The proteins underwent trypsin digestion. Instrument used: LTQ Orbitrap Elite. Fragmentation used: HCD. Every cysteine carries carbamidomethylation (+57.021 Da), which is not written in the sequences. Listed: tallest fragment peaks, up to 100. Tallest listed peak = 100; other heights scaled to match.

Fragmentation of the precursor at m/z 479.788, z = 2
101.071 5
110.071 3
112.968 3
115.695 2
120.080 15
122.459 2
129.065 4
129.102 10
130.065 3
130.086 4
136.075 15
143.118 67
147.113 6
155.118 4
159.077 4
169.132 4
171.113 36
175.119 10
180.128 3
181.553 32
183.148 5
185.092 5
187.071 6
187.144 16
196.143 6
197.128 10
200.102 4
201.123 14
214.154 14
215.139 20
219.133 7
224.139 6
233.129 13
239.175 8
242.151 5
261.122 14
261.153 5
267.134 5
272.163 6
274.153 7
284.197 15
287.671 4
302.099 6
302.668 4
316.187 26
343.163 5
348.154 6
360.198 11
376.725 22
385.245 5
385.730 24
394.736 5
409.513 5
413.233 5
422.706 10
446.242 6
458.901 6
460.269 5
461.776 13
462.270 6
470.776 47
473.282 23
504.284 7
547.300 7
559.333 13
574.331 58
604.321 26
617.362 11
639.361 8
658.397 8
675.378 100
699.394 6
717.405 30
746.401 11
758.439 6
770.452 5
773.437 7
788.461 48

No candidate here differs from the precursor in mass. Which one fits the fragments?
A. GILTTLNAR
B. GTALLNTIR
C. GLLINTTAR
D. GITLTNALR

Option A: GILTTLNAR. Ion types: b and y; matched: 11 for A, 2 for B, 6 for C and 9 for D.

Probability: 99%
Fragment annotation:
mz,ion
675.378,y6
143.118,a2
574.331,y5
788.461,y7
171.113,b2
316.187,int(LTT)
385.730,y7-H2O²⁺
473.282,y4
215.139,int(LT)
187.144,int(LT-CO)
284.197,b3
360.198,y3
197.128,int(LT-H2O)
175.119,y1
770.452,y7-H2O
394.736,y7²⁺
385.245,b4
287.671,y5²⁺